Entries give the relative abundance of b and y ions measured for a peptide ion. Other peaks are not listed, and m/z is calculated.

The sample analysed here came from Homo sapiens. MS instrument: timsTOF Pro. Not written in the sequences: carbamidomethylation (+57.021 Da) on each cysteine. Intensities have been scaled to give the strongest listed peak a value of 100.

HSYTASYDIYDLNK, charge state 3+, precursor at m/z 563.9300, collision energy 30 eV
261.156 -- 49.1 <y2>;
374.240 -- 50.3 <y3>;
388.162 -- 43.5 <b3>;
463.188 -- 57.6 <b8 2+>;
489.209 -- 55.9 <b4>;
489.267 -- 25.4 <y4>;
647.278 -- 39.6 <b6>;
652.330 -- 100.0 <y5>;
765.414 -- 62.7 <y6>;
880.441 -- 44.1 <y7>;
925.369 -- 26.6 <b8>;
1043.504 -- 48.0 <y8>;
1130.536 -- 5.6 <y9>

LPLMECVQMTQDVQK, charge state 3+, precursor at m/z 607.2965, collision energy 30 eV
584.311 -- 44.2 <b5>;
617.325 -- 57.5 <y5>;
718.373 -- 70.0 <y6>;
744.342 -- 40.8 <b6>;
843.410 -- 91.7 <b7>;
849.413 -- 100.0 <y7>;
971.469 -- 94.2 <b8>;
977.472 -- 51.7 <y8>

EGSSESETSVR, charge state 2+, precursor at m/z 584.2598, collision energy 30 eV
462.267 -- 40.4 <y4>;
591.310 -- 65.3 <y5>;
678.342 -- 100.0 <y6>;
807.300 -- 37.3 <b8>;
807.384 -- 22.3 <y7>;
894.416 -- 34.7 <y8>;
981.448 -- 35.2 <y9>;
1038.470 -- 32.1 <y10>

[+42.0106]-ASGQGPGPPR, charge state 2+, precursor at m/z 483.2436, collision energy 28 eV
369.224 -- 39.3 <y3>;
426.246 -- 40.7 <y4>;
443.188 -- 62.8 <b5>;
523.299 -- 20.0 <y5>;
580.320 -- 76.4 <y6>;
708.379 -- 31.4 <y7>;
765.400 -- 65.7 <y8>;
852.432 -- 100.0 <y9>

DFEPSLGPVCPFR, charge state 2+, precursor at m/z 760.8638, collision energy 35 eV
263.103 -- 51.9 <b2>;
392.145 -- 53.3 <b3>;
419.240 -- 28.8 <y3>;
489.198 -- 53.0 <b4>;
576.230 -- 19.6 <b5>;
579.271 -- 14.7 <y4>;
689.314 -- 20.2 <b6>;
746.336 -- 26.2 <b7>;
775.392 -- 54.4 <y6>;
832.413 -- 100.0 <y7>;
942.457 -- 2.6 <b9>;
945.497 -- 40.6 <y8>;
1032.530 -- 14.7 <y9>;
1129.582 -- 53.9 <y10>;
1258.625 -- 18.2 <y11>

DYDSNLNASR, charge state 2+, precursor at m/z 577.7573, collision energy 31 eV
560.315 -- 87.7 <y5>;
674.358 -- 42.8 <y6>;
761.390 -- 66.3 <y7>;
822.326 -- 54.1 <b7>;
876.417 -- 100.0 <y8>

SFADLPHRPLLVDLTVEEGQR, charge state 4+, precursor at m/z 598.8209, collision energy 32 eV
235.108 -- 54.7 <b2>;
360.199 -- 58.6 <y3>;
421.172 -- 49.8 <b4>;
466.246 -- 20.2 <y8 2+>;
489.242 -- 41.4 <y4>;
534.256 -- 26.1 <b5>;
618.284 -- 96.5 <y5>;
624.348 -- 45.8 <b11 2+>;
673.883 -- 52.7 <b12 2+>;
717.353 -- 100.0 <y6>;
731.396 -- 95.1 <b13 2+>;
768.367 -- 40.4 <b7>;
787.938 -- 49.3 <b14 2+>;
818.400 -- 30.5 <y7>;
838.462 -- 68.0 <b15 2+>;
924.469 -- 31.5 <b8>;
930.010 -- 40.9 <y16 2+>;
931.484 -- 36.5 <y8>;
1046.511 -- 17.7 <y9>;
1574.869 -- 34.5 <b14>

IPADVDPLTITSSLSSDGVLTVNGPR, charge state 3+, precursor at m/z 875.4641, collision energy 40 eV
443.236 -- 42.6 <y4>;
496.277 -- 64.7 <b5>;
514.280 -- 83.6 <y10 2+>;
542.305 -- 39.3 <y5>;
611.304 -- 73.7 <b6>;
643.352 -- 56.6 <y6>;
756.436 -- 100.0 <y7>;
821.440 -- 69.6 <b8>;
855.505 -- 39.3 <y8>;
912.526 -- 61.5 <y9>;
922.488 -- 54.9 <b9>;
1027.553 -- 86.1 <y10>;
1035.572 -- 7.4 <b10>;
1114.585 -- 41.0 <y11>;
1114.592 -- 65.6 <y22 2+>;
1136.620 -- 33.6 <b11>;
1201.617 -- 48.4 <y12>;
1223.652 -- 34.4 <b12>;
1401.733 -- 32.0 <y14>

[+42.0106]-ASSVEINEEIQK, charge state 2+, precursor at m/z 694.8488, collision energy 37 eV
387.187 -- 100.0 <b4>;
516.230 -- 27.2 <b5>;
629.314 -- 51.0 <b6>;
760.384 -- 92.5 <y6>;
873.468 -- 59.2 <y7>;
1188.611 -- 43.5 <y10>

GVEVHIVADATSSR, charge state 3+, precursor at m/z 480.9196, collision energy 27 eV
262.151 -- 98.1 <y2>;
349.183 -- 35.0 <y3>;
450.231 -- 44.4 <y4>;
521.268 -- 100.0 <y5>;
528.775 -- 24.4 <y10 2+>;
635.351 -- 66.3 <b6>;
636.295 -- 5.6 <y6>;
707.332 -- 26.9 <y7>;
806.400 -- 37.5 <y8>;
919.484 -- 36.3 <y9>;
1092.568 -- 48.8 <b11>

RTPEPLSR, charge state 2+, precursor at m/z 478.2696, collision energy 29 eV
472.288 -- 85.4 <y4>;
484.251 -- 58.0 <b4>;
581.304 -- 84.0 <b5>;
601.330 -- 16.7 <y5>;
694.388 -- 77.3 <b6>;
698.383 -- 85.4 <y6>;
781.420 -- 46.7 <b7>;
799.431 -- 100.0 <y7>